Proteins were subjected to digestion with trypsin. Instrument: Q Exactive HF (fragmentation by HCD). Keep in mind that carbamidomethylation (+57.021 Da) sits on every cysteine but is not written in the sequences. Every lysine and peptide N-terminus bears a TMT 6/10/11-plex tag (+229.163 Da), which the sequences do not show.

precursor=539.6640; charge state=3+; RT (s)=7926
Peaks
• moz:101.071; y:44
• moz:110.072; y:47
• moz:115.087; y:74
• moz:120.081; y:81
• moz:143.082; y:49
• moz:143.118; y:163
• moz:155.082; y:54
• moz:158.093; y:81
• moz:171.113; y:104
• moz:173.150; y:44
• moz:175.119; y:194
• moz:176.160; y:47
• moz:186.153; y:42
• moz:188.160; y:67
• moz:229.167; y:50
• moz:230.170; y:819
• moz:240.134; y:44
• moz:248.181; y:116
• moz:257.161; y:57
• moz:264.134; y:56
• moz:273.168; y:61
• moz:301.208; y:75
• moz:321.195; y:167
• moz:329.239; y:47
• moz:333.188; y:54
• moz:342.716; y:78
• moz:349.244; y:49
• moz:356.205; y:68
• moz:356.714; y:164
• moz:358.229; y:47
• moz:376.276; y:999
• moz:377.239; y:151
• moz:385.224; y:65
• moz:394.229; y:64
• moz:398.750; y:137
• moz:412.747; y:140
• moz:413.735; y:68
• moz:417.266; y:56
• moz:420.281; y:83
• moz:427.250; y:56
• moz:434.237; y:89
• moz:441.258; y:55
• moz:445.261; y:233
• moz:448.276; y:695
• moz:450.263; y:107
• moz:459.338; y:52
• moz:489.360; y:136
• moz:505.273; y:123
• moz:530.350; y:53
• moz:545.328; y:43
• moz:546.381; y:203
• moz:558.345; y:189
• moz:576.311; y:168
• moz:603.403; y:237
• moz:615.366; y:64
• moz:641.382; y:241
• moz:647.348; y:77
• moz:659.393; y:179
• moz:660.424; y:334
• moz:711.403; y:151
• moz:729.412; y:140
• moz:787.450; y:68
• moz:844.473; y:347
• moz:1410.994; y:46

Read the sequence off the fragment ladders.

The precursor ion (m/z 539.6640, charge 3+) has a neutral mass of 1615.970 Da.

y ions: C-terminus first, starting mass water plus a proton (19.018):
y1 376.276: +357.258 = K(+229.16)
y2 489.360: +113.084 = L/I
y3 546.381: +57.021 = G
y4 603.403: +57.022 = G
y5 660.424: +57.021 = G
Final y -> MH+: 956.55 = a gap of unknown composition

b fragments, read from the N-terminus, starting with one proton (1.007):
b1 301.208: +300.201 = A with the terminal +229.16
b2 358.229: +57.021 = G
b3 445.261: +87.032 = S
b4 558.345: +113.084 = L/I
b5 659.393: +101.048 = T
b? 787.450: +128.057 = a gap that could be Q, or A + G
b? 844.473: +57.023 = G

Joining the ladders at b 844.473 and y 660.424: 113.09 = L/I

Result: AGSLT(128.057 Da)GLGGGLK, incomplete where a mass is shown. Any L could be I.

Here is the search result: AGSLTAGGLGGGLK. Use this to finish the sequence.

Gap 128.057 -> AG (128.059)
The whole peptide comes to 1615.966 Da, against 1615.970 measured.

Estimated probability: 99%
Annotated peaks: 230.17 (cleaved tag), 301.21 (b1+), 358.23 (b2+), 376.28 (y1+), 417.27 (a3+), 427.25 (b3-H2O+), 445.26 (b3+), 489.36 (y2+), 530.35 (a4+), 546.38 (y3+), 558.35 (b4+), 603.40 (y4+), 641.38 (b5-H2O+), 659.39 (b5+), 660.42 (y5+), 787.45 (b7+), 844.47 (b8+)
Likely interfering peptide: FAPPSLGAAAATSAR [z=3] - 175.12 (y1+), 333.19 (y3+), 434.24 (y4+), 448.28 (b2+), 505.27 (y5+), 545.33 (b3+), 576.31 (y6+), 647.35 (y7+), 729.41 (b5+)